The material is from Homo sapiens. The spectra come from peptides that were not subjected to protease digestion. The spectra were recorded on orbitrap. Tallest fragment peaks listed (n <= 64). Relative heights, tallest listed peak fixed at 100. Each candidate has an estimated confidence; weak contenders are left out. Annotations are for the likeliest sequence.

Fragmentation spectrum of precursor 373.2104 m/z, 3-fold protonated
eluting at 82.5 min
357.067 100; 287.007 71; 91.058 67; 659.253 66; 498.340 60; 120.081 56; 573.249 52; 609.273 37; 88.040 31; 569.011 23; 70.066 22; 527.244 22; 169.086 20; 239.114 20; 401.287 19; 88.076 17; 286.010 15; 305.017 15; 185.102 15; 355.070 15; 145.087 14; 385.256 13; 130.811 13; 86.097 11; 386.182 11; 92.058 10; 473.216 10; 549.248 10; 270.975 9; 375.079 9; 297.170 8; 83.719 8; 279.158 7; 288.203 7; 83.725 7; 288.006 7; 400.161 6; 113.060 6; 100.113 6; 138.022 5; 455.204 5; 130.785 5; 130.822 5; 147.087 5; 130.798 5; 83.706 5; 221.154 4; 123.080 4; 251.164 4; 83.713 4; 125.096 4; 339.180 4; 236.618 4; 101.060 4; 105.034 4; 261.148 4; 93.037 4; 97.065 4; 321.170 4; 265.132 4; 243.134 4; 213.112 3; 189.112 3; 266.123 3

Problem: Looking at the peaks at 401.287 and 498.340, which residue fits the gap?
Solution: Observed 97.053, residue mass 97.053, matched to proline (P).

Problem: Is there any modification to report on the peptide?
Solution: None.

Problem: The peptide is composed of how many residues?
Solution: Length: 9 residues.

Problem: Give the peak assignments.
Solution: imm(P) (70.066) | imm(L/I) (86.097) | imm(F) (120.081) | b2+ (239.114) | y2+ (288.203) | b3+ (386.182) | y3+ (401.287) | b4-H2O+ (455.204) | b4+ (473.216) | y4+ (498.340)

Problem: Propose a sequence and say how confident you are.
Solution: THFSFPLRL - 99%

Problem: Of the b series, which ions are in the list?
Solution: b2, b3 and b4.

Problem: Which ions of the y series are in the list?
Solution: y2, y3 and y4.